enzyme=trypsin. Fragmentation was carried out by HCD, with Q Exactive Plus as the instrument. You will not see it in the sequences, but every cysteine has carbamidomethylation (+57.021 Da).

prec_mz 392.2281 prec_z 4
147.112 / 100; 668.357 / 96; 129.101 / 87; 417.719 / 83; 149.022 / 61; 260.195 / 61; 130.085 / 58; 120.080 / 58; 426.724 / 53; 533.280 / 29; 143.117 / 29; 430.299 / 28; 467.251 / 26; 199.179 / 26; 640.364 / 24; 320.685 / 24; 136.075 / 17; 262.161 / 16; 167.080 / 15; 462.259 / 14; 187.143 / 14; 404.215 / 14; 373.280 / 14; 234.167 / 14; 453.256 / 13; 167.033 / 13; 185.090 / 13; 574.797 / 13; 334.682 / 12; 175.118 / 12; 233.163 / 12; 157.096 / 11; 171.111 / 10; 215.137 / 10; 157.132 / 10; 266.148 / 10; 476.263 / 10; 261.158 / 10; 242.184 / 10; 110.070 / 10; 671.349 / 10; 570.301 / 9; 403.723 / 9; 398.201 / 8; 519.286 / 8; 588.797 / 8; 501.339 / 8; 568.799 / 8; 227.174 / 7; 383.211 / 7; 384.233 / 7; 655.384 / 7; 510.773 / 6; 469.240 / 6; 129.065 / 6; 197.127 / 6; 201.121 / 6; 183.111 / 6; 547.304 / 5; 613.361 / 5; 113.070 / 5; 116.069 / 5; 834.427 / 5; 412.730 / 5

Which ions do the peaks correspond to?
mz,ion
147.112,y1 +K
260.195,y2 +I
373.280,y3 +I
187.143,y3^2+
430.299,y4 +G
501.339,y5 +A
384.233,b4
668.357,b6 +FH
334.682,b6^2+
383.211,b7^2+ +P
426.724,b8^2+ +S
476.263,b9^2+ +V
533.280,b10^2+ +N
568.799,b11^2+ +A
129.101,y1-18
130.085,y1-17
242.184,y2-18
834.427,b8-18
417.719,b8-18^2+
467.251,b9-18^2+
588.797,b12-17^2+
640.364,a6
129.065,int AG
143.117,int GL-28
157.096,int PS-28
167.080,int PS-18
171.111,int GL
185.090,int PS
199.179,int II-28
227.174,int II
398.201,int PSVN
469.240,int PSVNA
110.070,Imm-H
120.080,Imm-F

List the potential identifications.
GGLRFHPSVNAGIIK
Chance of being right: 0.99